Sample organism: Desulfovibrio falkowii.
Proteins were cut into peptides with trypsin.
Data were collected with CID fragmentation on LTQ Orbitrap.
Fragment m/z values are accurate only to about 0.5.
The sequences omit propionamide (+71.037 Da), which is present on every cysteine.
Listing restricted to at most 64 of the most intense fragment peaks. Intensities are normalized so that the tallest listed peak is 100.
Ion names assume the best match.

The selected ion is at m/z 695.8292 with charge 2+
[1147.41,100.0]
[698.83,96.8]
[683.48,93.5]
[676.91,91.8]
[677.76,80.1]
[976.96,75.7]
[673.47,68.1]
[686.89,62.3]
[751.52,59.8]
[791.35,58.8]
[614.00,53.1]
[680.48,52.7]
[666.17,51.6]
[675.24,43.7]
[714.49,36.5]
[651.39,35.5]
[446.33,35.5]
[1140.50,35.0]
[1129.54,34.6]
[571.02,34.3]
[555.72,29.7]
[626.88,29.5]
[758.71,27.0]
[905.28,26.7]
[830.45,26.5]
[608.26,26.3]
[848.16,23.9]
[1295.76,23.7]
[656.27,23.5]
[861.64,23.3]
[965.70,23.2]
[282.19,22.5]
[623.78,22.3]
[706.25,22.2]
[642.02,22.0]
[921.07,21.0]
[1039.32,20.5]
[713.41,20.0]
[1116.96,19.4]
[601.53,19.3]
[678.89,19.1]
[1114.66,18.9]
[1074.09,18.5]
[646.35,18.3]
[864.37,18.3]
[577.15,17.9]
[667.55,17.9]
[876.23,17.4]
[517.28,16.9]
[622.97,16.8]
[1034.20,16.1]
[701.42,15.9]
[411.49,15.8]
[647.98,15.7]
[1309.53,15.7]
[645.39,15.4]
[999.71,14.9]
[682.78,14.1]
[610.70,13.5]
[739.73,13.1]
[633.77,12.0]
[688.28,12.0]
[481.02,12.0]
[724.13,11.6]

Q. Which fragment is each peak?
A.
m/z 614.00: y6
m/z 876.23: y8 +DF
m/z 1140.50: y10 +YT
m/z 571.02: y10++
m/z 848.16: b7
m/z 1034.20: b9 +EG
m/z 1147.41: b10 +L
m/z 686.89: prec-H2O++

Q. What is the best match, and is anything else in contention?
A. SYYTDFAEGLPK
How sure: very strong